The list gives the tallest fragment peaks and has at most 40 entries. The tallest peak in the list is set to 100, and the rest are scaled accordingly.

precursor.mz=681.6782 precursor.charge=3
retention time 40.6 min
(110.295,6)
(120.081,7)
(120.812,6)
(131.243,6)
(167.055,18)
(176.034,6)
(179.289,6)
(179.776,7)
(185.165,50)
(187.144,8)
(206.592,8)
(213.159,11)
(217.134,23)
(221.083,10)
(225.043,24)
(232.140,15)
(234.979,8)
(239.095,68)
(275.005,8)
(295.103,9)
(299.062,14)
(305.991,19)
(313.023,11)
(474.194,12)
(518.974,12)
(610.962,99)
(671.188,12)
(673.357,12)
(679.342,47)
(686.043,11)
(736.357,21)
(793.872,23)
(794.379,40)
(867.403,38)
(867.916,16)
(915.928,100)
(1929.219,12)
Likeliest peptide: VLPFDNPQSDKEALQEGR
Confidence in the match: 0.90
Other contenders: none found
Mods: none
Matched intensity: 47%
Backbone bonds with an ion: 7 of 17
Protein: Alpha-1,3-mannosyl-glycoprotein 4-beta-N-acetylglucosaminyltransferase B (MGAT4B, Q9UQ53)
Organism: Homo sapiens
Residues whose order the peaks leave open: V1-L2, P7-E12, A13-E16, G17-R18
Marked peaks:
915.928 → y16^2
185.165 → a2
679.342 → y12^2
794.379 → y14^2 13C
867.403 → y15^2
793.872 → y14^2
736.357 → y13^2
232.140 → y2
673.357 → y6
474.194 → internal-PFDN
213.159 → b2
120.081 → Imm-F

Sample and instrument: Sample organism: Homo sapiens. MS2 fragmentation method: HCD.